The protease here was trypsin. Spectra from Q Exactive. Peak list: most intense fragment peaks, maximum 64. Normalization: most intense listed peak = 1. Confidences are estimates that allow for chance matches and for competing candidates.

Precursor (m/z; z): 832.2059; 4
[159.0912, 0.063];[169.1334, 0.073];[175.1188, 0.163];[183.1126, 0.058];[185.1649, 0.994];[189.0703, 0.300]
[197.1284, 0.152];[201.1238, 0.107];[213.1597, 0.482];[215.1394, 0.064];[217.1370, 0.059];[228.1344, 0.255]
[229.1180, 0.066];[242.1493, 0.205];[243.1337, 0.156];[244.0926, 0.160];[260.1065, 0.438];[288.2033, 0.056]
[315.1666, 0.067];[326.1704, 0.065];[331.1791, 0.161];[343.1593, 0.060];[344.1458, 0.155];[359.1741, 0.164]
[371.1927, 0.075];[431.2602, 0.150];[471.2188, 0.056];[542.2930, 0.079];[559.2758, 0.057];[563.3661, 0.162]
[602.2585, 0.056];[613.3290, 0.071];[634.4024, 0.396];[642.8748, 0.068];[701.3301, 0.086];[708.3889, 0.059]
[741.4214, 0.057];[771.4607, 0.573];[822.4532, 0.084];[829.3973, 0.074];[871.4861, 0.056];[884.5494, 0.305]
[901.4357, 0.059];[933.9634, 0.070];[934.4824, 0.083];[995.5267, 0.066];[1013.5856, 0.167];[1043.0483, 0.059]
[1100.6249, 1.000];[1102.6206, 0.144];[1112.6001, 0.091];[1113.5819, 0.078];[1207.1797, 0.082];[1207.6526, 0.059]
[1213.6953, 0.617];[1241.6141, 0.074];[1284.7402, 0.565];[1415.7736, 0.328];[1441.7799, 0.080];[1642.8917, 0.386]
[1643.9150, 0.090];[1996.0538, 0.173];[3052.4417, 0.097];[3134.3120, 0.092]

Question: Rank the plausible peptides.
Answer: VIMGAVGDAVSKIDDLVGGLMALSELHAFKLR
Estimated probability: 0.99

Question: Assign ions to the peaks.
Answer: 1100.6249 = y9; 185.1649 = a2; 1213.6953 = y10; 771.4607 = y6; 1284.7402 = y11; 213.1597 = b2; 260.1065 = internal MGA; 634.4024 = y5; 1642.8917 = y15; 1415.7736 = y12; 884.5494 = y7; 189.0703 = internal MG; 228.1344 = internal GAV; 1013.5856 = y8; 359.1741 = internal MGAV; 175.1188 = y1; 563.3661 = y4; 244.0926 = internal GDA; 243.1337 = internal EL; 344.1458 = internal IDD; 201.1238 = internal LS; 1207.1797 = y22^2; 542.2930 = y9-NH3^2; 1113.5819 = b23^2; 642.8748 = y11^2; 229.1180 = internal ID; 215.1394 = internal EL-CO; 343.1593 = internal AVGD; 708.3889 = y12^2; 1043.0483 = y19^2; 183.1126 = internal LS-H2O; 288.2033 = y2; 871.4861 = y16^2

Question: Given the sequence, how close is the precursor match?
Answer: The deviation from the calculated m/z of 832.2057 is +0.2 ppm.

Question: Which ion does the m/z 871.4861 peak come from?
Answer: The peak at m/z 871.4861 is y16^2: the last 16 residues (VGGLMALSELHAFKLR), charge 2+.

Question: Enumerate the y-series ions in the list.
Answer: y1, y2, y4, y5, y6, y7, y8, y9, y10, y11, y12, y15, y16, y19 and y22.

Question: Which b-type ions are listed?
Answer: b2 and b23.